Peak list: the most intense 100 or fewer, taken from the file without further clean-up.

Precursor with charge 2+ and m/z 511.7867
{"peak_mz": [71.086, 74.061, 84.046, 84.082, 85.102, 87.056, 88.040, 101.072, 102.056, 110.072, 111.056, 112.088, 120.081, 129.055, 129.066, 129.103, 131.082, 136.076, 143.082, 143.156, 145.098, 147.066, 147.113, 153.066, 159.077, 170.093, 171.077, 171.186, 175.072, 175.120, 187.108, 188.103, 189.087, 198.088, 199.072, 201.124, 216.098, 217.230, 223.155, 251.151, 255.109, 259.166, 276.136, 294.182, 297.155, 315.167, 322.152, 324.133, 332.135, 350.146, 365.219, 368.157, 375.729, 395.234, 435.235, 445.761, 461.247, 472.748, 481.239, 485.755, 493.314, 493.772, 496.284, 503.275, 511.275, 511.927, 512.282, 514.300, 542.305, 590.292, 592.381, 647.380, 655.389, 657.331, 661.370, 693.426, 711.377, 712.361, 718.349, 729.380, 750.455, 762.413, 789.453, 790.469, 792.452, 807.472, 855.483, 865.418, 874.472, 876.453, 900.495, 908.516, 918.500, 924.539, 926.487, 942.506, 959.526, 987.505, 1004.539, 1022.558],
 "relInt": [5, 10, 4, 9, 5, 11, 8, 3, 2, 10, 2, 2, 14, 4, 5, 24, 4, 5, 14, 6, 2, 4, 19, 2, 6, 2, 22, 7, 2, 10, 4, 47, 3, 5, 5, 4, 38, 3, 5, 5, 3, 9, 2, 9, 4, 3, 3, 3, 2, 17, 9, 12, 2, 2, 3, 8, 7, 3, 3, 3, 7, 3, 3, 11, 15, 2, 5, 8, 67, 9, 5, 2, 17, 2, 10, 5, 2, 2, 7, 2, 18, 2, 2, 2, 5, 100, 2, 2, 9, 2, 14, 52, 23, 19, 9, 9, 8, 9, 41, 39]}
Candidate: NTGGTVKAFK
Probability: 99%
Competing matches: nothing close
Chemical formula: C45H75N13O14
Theoretical neutral mass: 1021.5556 Da
Cleavages seen: 9 of 9
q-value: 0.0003
Protein: Polypyrimidine tract-binding protein 2 (PTBP2, Q9UKA9)
Residues the ladder does not order: none
Annotation: immonium T = 74.061 | immonium K-NH3 = 84.082 | a1 = 87.056 | immonium F = 120.081 | y1-H2O = 129.103 | y1 = 147.113 | a2 = 188.103 | b2-H2O = 198.088 | b2-NH3 = 199.072 | b2 = 216.098 | b3-H2O = 255.109 | y2 = 294.182 | int(GGTV) = 315.167 | y3 = 365.219 | y7++ = 375.729 | y8-H2O++ = 395.234 | y9-H2O++ = 445.761 | y4 = 493.314 | parent-NH3++ = 503.275 | y5 = 592.381 | y6 = 693.426 | b8-H2O = 711.377 | b8-NH3 = 712.361 | b8 = 729.380 | y7 = 750.455 | y8-H2O = 789.453 | y8 = 807.472 | b9 = 876.453 | y9 = 908.516 | parent = 1022.558

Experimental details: Sample origin: Homo sapiens. Sample details: extract: MHC class I immunoprecipitated peptides. The analysis was done without digesting the sample with a protease. Acquired on orbitrap.